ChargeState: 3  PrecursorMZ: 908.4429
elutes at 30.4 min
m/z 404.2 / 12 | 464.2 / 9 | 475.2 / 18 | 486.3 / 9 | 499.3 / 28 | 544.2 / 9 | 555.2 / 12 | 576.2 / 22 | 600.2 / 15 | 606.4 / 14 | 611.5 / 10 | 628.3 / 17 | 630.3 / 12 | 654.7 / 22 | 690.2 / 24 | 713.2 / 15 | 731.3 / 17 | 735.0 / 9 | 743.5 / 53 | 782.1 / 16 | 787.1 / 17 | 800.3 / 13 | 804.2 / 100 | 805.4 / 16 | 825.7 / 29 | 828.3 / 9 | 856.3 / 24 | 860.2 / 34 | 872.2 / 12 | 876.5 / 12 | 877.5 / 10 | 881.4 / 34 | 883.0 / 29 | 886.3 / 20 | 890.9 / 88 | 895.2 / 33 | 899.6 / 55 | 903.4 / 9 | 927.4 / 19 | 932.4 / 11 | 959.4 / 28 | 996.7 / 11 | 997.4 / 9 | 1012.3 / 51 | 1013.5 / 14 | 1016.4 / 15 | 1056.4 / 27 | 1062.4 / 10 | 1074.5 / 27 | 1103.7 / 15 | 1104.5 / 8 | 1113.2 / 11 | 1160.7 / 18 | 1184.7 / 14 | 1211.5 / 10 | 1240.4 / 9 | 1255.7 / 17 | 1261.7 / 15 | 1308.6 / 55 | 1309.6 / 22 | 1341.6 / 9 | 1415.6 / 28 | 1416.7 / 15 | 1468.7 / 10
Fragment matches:
499.3 y4
600.2 y5
731.3 y6
860.2 y7
959.4 y8
1074.5 y9
1211.5 y10
606.4 y10 2+
1308.6 y11
654.7 y11 2+
1468.7 y12
735.0 y12 2+
544.2 b3
743.5 b5
856.3 b6
927.4 b7
1184.7 b9
1255.7 b10
1415.6 b11
883.0 b14 2+
932.4 b15 2+
997.4 b16 2+
1062.4 b17 2+
1113.2 b18 2+
1056.4 b8 or y9-H2O
1309.6 y11 M+1
1416.7 b11 M+1
Proposed peptide: (tmt)-EANAQLAEQAC(cam)PHDVEMTPVQR (firm)
Bond coverage: 14 of 21

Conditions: Material from Homo sapiens was analysed. Sample details: material: cells (streptavidin-enriched proximity-labeled proteins); genotype: doxycycline-inducible AT1R-APEX overexpression; extract: biotin-streptavidin enrichment; method: TMT multiplexed labeling, Orbitrap. The sample was digested using trypsin. Fragmentation | CID. Fragment m/z values are accurate only to about 0.5.